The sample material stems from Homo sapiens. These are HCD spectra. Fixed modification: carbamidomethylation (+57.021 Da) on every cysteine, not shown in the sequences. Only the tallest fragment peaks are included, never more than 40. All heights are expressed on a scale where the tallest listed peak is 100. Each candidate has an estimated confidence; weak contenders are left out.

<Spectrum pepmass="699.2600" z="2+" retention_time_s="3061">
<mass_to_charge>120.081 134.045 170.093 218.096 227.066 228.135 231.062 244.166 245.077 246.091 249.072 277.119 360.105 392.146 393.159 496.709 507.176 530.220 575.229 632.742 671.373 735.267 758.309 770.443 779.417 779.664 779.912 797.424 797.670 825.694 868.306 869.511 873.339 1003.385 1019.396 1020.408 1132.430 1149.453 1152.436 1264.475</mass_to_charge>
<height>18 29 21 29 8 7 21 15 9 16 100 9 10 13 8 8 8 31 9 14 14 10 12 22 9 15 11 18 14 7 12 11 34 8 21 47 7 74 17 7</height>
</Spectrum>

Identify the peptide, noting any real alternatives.
NMFHPMDFEDD (99%)

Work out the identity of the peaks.
y1 134.045, y2 249.072, y7 868.306, y9 1152.436, b2 246.091, b3 393.159, b4 530.220, b6 758.309, b7 873.339, b8 1020.408, b9 1149.453, b9(2+) 575.229, b10 1264.475, b10(2+) 632.742, y2-18 231.062, y3-18 360.105, y4-18 507.176, b8-17 1003.385, b9-17 1132.430, a2 218.096, int. ED-18 227.066, int. ED 245.077, int. FE 277.119, int. DFE 392.146, int. PMDFED 735.267, imm F 120.081